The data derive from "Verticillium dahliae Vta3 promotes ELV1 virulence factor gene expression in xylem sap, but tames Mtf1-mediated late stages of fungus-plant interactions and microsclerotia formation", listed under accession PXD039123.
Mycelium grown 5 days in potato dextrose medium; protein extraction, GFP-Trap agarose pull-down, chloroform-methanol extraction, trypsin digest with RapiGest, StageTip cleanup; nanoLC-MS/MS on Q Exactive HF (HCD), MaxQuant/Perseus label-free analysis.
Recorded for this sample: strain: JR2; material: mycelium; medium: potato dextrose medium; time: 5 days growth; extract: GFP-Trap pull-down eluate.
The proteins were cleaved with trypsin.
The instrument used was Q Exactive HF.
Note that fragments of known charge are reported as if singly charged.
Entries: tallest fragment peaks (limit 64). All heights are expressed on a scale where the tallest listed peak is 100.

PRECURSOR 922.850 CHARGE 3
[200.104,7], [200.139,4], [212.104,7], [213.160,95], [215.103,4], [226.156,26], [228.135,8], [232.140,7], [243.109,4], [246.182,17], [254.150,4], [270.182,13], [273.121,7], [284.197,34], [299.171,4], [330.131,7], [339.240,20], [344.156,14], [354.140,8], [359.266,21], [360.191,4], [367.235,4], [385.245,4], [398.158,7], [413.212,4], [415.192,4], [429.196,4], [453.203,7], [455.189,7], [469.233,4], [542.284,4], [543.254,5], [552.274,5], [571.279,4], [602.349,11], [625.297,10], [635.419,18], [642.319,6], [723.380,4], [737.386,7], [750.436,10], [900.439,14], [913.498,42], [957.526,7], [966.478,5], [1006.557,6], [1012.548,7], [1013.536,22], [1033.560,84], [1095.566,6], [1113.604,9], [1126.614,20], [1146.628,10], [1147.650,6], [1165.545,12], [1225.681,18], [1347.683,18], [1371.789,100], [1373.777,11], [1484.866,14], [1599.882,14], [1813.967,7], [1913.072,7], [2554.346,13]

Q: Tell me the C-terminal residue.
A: K, lysine.

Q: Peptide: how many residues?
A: Length: 26 residues.

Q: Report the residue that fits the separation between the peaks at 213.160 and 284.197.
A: The difference is 71.037, which corresponds to alanine (A), residue mass 71.037.

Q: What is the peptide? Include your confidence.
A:
1) IVATGNAQVVDVDIPKLPAN[Deamidated]DYILVK	fairly confident, 95%

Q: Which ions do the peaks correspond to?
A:
| m/z | ion |
|---|---|
| 200.104 | internal AQ |
| 200.139 | internal QV-28 |
| 213.160 | b2 |
| 215.103 | internal VD |
| 226.156 | internal PK |
| 228.135 | internal QV |
| 243.109 | internal GNA |
| 246.182 | y2 |
| 273.121 | internal TGN |
| 284.197 | b3 |
| 299.171 | internal AQV |
| 330.131 | internal DVD |
| 339.240 | internal IPK |
| 344.156 | internal ATGN |
| 359.266 | y3 |
| 367.235 | b4-18 |
| 385.245 | b4 |
| 413.212 | internal NAQV |
| 429.196 | internal VDVD |
| 635.419 | y5 |
| 737.386 | b8-18 |
| 750.436 | y6 |
| 1006.557 | y18^2 |
| 1033.560 | y9 |
| 1146.628 | y10 |
| 1371.789 | y12 |
| 1484.866 | y13 |
| 1599.882 | y14 |
| 1813.967 | y16 |
| 1913.072 | y17 |
| 2554.346 | y24 |

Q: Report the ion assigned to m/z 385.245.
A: The peak at m/z 385.245 comes from b4, that is, the first 4 residues (IVAT), charge 1+.

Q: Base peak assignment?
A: The signal at m/z 1371.789 is annotated y12: the last 12 residues (PKLPANDYILVK), charge 1+.